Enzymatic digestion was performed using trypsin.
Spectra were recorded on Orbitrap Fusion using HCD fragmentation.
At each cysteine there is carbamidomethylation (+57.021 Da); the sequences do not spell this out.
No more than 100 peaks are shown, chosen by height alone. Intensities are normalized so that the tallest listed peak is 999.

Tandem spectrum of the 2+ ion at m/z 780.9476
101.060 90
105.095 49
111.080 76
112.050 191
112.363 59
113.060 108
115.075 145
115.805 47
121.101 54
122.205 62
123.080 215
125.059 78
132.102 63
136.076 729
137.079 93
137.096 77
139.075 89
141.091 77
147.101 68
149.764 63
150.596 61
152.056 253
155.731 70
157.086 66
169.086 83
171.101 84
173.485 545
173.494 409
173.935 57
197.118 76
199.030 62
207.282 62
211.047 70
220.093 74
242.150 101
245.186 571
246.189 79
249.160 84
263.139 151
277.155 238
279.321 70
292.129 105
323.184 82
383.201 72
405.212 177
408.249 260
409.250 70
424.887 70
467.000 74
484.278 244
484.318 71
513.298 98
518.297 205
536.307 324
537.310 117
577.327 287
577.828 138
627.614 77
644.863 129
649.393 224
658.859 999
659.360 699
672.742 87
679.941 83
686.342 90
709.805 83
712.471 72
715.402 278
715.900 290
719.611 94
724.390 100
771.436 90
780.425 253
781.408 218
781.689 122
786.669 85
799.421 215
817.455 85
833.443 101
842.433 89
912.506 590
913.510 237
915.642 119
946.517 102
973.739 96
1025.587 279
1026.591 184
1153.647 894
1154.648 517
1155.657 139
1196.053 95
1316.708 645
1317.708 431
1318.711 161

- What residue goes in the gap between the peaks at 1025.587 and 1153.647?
  The step is 128.060; glutamine (Q) has residue mass 128.059 and matches it.

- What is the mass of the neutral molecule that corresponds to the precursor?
  By the relation M = (m/z − 1.00728) × 2, M is 1559.881 Da.

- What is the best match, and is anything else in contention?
  1) LADLASDLLLQYLL 0.99

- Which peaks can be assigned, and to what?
  1153.647 b_11
136.076 imm(Y)
1316.708 b_12
912.506 b_9
245.186 y_2
1154.648 b_11 13C
1317.708 b_12 13C
536.307 y_4
1025.587 b_10
408.249 y_3
484.278 b_5
913.510 b_9 13C
649.393 y_5
799.421 b_8
518.297 y_4-H2O
1026.591 b_10 13C
405.212 int. LQY
1318.711 b_12 13C2
1155.657 b_11 13C2
537.310 y_4 13C
137.079 imm(Y) 13C
686.342 b_7
246.189 y_2 13C
409.250 y_3 13C
132.102 y_1

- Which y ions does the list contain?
  y1, y2, y3, y4 and y5.

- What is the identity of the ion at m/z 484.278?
  The identity of the m/z 484.278 peak is b_5: the first 5 residues (LADLA), charge 1+.

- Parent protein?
  Neurosecretory protein VGF (VGF, O15240), residues 324 to 337.

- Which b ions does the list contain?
  b5, b7, b8, b9, b10, b11 and b12.